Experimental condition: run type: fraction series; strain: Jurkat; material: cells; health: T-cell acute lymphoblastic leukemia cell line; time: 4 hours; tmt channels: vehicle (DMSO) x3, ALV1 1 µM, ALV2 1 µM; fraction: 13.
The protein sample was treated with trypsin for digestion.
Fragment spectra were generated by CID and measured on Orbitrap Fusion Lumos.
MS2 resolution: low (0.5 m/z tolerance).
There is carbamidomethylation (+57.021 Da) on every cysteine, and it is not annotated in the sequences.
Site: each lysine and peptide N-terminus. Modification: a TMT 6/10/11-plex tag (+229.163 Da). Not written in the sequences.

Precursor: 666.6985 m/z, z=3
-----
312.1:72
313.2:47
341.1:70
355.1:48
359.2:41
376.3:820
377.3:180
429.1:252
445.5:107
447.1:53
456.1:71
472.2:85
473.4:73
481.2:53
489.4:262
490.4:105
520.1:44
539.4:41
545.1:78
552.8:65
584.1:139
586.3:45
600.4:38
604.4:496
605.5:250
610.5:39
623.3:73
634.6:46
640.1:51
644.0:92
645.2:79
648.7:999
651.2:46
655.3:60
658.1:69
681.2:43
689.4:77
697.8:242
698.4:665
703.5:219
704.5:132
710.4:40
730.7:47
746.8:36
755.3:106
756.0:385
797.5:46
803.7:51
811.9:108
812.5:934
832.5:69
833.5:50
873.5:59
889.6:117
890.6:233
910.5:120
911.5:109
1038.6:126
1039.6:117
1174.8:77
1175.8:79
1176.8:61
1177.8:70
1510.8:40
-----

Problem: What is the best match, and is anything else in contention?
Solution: ETYSSLQQEVDIK 99%

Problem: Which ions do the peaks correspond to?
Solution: 376.3 y1; 489.4 y2; 604.4 y3; 703.5 y4; 832.5 y5; 545.1 y7(2+); 623.3 b3; 710.4 b4; 797.5 b5; 910.5 b6; 1038.6 b7; 584.1 b8(2+); 648.7 b9(2+); 697.8 b10(2+); 755.3 b11(2+); 586.3 y3-18; 377.3 y1 isotope; 490.4 y2 isotope; 605.5 y3 isotope

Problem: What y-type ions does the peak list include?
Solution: y1, y2, y3, y4, y5 and y7.

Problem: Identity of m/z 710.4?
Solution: m/z 710.4 is due to b4, that is, the first 4 residues (ETYS), charge 1+.

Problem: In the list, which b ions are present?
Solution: b3, b4, b5, b6, b7, b8, b9, b10 and b11.